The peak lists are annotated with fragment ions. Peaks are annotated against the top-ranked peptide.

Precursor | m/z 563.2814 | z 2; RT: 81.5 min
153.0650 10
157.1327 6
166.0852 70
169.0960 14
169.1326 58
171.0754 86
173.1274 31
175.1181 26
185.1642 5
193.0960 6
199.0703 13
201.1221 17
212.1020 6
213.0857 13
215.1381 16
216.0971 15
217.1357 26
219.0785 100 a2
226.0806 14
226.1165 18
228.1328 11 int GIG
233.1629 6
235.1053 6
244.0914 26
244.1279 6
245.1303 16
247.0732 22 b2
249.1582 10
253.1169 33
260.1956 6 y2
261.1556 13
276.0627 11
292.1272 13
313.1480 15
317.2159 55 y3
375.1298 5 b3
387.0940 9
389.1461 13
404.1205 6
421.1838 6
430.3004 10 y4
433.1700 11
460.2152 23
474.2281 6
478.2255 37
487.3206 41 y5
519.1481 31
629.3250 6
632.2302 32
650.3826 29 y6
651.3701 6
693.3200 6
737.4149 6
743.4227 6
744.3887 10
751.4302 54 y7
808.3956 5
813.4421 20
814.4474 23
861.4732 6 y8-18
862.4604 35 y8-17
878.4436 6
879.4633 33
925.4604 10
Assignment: DMQTYGIGLK
Estimated confidence: firm, 99%
Lower-ranked matches: none
Chemical formula: C49H80N12O16S
Calculated monoisotopic mass: 1124.5536 Da
Error: -4.7 ppm
Bonds covered: 7 of 9
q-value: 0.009
Measured neutral mass: 1124.548 Da
Order not fixed by the main ion series: D1-M2, L9-K10

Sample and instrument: Digestion enzyme: trypsin. The mass spectrometer used for acquisition was Q Exactive.